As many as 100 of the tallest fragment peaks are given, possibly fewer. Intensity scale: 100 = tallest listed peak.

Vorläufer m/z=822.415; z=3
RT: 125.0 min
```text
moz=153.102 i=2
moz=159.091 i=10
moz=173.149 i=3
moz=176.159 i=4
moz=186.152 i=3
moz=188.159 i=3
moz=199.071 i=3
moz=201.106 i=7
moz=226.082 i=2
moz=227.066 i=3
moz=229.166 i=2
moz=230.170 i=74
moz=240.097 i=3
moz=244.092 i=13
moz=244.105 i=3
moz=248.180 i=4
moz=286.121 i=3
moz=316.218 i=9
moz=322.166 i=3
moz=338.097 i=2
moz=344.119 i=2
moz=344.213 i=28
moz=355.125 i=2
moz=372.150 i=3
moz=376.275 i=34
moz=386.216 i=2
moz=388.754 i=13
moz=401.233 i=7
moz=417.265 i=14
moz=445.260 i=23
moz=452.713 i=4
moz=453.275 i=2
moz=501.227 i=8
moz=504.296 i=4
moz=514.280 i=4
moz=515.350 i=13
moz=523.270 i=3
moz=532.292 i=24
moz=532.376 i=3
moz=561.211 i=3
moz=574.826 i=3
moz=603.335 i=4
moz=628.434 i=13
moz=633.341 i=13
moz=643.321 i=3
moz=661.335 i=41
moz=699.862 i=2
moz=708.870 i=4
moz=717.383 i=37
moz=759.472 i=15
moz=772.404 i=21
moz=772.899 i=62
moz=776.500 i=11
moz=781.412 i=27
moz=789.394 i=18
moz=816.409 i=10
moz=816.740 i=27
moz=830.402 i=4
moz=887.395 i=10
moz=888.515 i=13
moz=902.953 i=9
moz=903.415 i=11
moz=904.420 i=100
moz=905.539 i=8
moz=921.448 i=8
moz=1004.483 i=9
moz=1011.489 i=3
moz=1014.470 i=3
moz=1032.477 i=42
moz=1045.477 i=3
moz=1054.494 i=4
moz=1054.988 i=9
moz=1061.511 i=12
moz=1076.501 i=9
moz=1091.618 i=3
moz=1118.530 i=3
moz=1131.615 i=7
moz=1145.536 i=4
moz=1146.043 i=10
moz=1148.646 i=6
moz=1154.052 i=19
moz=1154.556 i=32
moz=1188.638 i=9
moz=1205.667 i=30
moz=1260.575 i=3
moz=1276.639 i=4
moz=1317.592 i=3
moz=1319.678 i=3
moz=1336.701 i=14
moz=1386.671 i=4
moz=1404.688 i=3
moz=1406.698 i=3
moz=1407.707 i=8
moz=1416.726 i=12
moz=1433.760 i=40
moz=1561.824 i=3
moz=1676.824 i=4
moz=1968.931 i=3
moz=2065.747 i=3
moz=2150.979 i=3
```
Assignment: (tmt)-NTSEQDQPMGGWEMIRK(tmt) [99%]
Modifications: a TMT 6/10/11-plex tag on the N-terminus and a TMT 6/10/11-plex tag on K17
Bonds covered: 15 of 16
Order not fixed by the main ion series: M14-I15
Assignments:
ion	m/z
b6	904.420
whole tag	230.170
y11-NH3 2+	772.899
b7	1032.477
b4	661.335
y10	1433.760
y10 2+	717.383
y1	376.275
y8	1205.667
b1	344.213
y11 2+	781.412
precursor-NH3 3+	816.740
b3	532.292
b2	445.260
y11-H2O 2+	772.404
b5	789.394
y4-NH3	759.472
a2	417.265
y9	1336.701
QD internal	244.092
y3-NH3	628.434
y5-NH3	888.515
y4 2+	388.754
y2-NH3	515.350
a4	633.341
y10-NH3	1416.726
y16 2+	1061.511
y4	776.500
precursor-H2O 3+	816.409
b6-NH3	887.395
immonium W	159.091
y8-NH3	1188.638
a1	316.218
a7	1004.483
y13 2+	902.953
y5	905.539
MIR internal	401.233
y7-NH3	1131.615
y7	1148.646
y8 2+	603.335
a3	504.296
b3-H2O	514.280
y10-NH3 2+	708.870
y7 2+	574.826
y6	1091.618
y11	1561.824
y9-NH3	1319.678
y2	532.376
b9	1260.575
b4-H2O	643.321
b10	1317.592
b16 2+	1045.477
PMG internal	286.121
b7-H2O	1014.470
QDQ internal	372.150
y5 2+	453.275

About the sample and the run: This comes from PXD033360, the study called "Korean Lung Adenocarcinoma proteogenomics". organism=Homo sapiens. Sample conditions: material: lung tissue; clinical group: never-smoker lung adenocarcinoma without EGFR or ALK alteration; extract: tryptic peptides, high-pH reversed-phase fraction, global proteome; fraction: 12. Digest: trypsin. MS2 spectra: HCD, acquired on Q Exactive.